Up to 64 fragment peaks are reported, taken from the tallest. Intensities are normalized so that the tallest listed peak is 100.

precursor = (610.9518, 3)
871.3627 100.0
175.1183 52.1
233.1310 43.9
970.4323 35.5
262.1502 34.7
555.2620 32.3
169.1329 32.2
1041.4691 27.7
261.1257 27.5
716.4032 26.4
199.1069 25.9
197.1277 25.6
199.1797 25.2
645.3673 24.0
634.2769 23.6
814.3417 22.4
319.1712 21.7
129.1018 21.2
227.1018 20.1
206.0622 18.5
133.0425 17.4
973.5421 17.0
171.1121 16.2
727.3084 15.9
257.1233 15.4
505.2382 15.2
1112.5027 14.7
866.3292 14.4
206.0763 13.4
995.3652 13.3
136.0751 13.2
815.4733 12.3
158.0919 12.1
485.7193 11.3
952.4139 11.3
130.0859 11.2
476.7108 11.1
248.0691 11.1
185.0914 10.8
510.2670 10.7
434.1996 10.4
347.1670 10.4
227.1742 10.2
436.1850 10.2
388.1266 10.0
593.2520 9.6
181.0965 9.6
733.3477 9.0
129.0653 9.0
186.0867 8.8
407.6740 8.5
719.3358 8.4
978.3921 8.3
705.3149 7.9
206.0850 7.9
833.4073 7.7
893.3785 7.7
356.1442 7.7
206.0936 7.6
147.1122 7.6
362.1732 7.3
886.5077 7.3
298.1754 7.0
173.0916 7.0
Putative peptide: M[Oxidation]LTTAGQAAVGSGDAHGDR
Posterior probability: 99%
PTMs: oxidation on M1 | Monoisotopic mass: 1829.8326 Da | Protein match: Plakophilin-2 (Pkp2, Q9CQ73) | Organism: Mus musculus
Identified fragments: 871.36 y9; 175.12 y1; 233.13 a2; 970.43 y10; 555.26 y5; 1041.47 y11; 261.13 b2; 197.13 b2-64; 814.34 y8; 171.11 internal AV; 727.31 y7; 257.12 internal AGQ; 1112.50 y12; 158.09 y1-17; 485.72 y10^2+; 952.41 y10-18; 476.71 y10-18^2+; 347.17 y3; 436.19 y9^2+; 129.07 internal AG; 186.09 internal GQ; 407.67 y8^2+; 719.34 b7; 362.17 b3; 298.18 b3-64; 173.09 internal TA

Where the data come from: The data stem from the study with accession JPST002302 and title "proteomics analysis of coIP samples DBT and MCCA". Sample source (organism): Mus musculus. Digest: trypsin. Precursors were fragmented using HCD; instrument: Q Exactive.